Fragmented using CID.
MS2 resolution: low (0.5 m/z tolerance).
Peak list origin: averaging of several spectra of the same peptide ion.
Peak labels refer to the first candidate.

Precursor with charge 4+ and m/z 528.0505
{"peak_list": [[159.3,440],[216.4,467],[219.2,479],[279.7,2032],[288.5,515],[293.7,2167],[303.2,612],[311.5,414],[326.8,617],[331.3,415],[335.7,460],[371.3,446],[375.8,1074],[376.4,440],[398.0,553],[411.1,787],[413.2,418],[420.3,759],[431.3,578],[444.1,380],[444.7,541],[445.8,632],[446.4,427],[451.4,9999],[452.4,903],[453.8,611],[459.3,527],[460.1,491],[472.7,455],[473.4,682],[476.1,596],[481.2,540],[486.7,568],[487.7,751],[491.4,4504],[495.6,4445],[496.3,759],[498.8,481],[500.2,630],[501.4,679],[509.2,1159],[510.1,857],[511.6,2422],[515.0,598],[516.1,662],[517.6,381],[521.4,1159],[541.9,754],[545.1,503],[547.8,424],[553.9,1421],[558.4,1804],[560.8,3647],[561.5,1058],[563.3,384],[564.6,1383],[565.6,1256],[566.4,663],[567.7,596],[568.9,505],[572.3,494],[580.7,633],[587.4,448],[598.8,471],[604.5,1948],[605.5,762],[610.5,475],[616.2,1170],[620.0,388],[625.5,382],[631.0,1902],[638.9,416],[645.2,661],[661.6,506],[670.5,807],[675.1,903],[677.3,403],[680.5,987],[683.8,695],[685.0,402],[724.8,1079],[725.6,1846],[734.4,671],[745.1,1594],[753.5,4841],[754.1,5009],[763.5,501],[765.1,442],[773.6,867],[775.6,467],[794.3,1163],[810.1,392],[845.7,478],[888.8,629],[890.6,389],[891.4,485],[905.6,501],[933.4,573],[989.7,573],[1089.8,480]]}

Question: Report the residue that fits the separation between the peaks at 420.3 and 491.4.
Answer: Peak-to-peak difference 71.1; matches alanine (A), residue mass 71.0.

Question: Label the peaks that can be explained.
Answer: 451.4 [y1]; 564.6 [y2]; 375.8 [y3^2]; 511.6 [y6^2]; 560.8 [y7^2]; 724.8 [y10^2]; 753.5 [y11^2]; 420.3 [b1]; 491.4 [b2]; 604.5 [b3]; 661.6 [b4]; 775.6 [b5]; 890.6 [b6]; 989.7 [b7]; 495.6 [b7^2]; 616.2 [b10^2]; 680.5 [b11^2]; 773.6 [b12^2]; 159.3 [imm. W]; 452.4 [y1 iso1]; 605.5 [b3 iso1]

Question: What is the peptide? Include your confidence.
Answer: [iTRAQ8plex]-DALGNDVVAAEWLK[iTRAQ8plex] [0.99]

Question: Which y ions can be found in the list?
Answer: y1, y2, y3, y6, y7, y10 and y11.

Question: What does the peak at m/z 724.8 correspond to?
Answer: m/z 724.8 corresponds to y10^2, i.e. the last 10 residues (NDVVAAEWLK), charge 2+.

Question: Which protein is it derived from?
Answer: Cytochrome b6-f complex iron-sulfur subunit, chloroplastic (petC, Q9ZR03), residues 107 to 120.